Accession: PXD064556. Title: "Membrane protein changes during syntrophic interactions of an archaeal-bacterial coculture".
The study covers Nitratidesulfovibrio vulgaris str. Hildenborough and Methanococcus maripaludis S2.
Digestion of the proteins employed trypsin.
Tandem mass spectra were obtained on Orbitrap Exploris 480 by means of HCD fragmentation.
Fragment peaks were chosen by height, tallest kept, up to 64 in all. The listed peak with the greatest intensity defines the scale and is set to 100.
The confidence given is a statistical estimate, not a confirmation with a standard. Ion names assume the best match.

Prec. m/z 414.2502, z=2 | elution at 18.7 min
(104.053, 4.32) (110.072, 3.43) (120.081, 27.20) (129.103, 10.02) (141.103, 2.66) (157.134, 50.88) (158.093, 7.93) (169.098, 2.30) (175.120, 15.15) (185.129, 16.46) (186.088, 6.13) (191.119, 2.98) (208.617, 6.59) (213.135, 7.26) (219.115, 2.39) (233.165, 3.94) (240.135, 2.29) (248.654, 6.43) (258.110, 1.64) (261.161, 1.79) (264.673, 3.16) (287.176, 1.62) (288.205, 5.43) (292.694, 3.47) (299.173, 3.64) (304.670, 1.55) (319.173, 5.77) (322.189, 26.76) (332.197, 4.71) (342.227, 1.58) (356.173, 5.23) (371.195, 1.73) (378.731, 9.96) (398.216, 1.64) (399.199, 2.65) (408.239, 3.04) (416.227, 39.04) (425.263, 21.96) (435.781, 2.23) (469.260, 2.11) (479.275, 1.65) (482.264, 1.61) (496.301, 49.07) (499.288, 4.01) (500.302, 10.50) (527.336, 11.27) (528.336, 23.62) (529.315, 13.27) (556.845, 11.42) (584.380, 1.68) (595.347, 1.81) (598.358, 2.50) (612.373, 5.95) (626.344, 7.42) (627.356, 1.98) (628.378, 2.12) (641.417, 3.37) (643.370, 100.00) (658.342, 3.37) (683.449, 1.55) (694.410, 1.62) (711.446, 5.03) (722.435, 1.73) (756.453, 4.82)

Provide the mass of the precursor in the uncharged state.
By the relation M = (m/z − 1.00728) × 2, M is 826.486 Da.

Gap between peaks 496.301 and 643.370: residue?
Taking the difference yields 147.069, in agreement with phenylalanine (F), residue mass 147.068.

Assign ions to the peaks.
175.120 is y1; 288.205 is y2; 425.263 is y3; 496.301 is y4; 248.654 is y4 2+; 643.370 is y5; 322.189 is y5 2+; 756.453 is y6; 378.731 is y6 2+; 185.129 is b2; 332.197 is b3; 158.093 is y1-NH3; 408.239 is y3-NH3; 479.275 is y4-NH3; 626.344 is y5-NH3; 157.134 is a2; 191.119 is internal-FA-CO; 219.115 is internal-FA; 233.165 is internal-LF-CO; 261.161 is internal-LF; 356.173 is internal-FAH; 469.260 is internal-LFAH; 110.072 is immonium H; 120.081 is immonium F

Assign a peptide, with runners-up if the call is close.
ALFAHLR
Confidence in the match: 99%
Probably mixed in: LKEQIVLPSGR, charge 3, m/z 413.92; its peaks: 319.173 is y3; 416.227 is y4; 499.288 is b4; 529.315 is y5; 612.373 is b5; 628.378 is y6; 711.446 is b6